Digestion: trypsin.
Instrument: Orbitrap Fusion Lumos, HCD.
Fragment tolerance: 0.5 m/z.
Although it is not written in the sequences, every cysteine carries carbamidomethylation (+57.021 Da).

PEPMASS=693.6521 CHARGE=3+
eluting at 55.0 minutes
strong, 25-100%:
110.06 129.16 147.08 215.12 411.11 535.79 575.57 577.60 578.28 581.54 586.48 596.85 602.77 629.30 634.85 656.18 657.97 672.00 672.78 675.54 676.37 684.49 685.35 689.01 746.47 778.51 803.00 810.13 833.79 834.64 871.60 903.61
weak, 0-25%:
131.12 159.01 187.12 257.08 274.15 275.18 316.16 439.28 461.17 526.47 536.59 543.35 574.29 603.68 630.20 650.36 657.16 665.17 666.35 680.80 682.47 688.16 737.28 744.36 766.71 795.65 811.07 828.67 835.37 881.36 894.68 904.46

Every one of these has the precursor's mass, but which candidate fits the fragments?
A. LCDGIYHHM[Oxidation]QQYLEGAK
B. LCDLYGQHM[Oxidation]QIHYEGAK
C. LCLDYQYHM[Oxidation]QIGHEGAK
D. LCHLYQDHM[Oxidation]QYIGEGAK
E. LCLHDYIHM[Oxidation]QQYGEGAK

Candidate D: LCHLYQDHM[Oxidation]QYIGEGAK. The number of matched b and y ions is 6 for A, 7 for B, 7 for C, 14 for D and 9 for E.

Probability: 99%
Annotated peaks:
m/z 147.08: y_1 +K
m/z 275.18: y_3 +GA
m/z 461.17: y_5 +GE
m/z 574.29: y_6 +I
m/z 737.28: y_7 +Y
m/z 575.57: y_10(2+) +HM[Oxidation]Q
m/z 778.51: y_13(2+) +YQD
m/z 835.37: y_14(2+) +L
m/z 903.61: y_15(2+) +H
m/z 656.18: y_16(3+) +C
m/z 274.15: b_2 +LC
m/z 411.11: b_3 +H
m/z 672.00: b_10(2+)
m/z 810.13: b_12(2+) +YI
m/z 129.16: y_1-18
m/z 744.36: b_11-18(2+)
m/z 257.08: y_3-18 or b_2-17
m/z 110.06: immonium H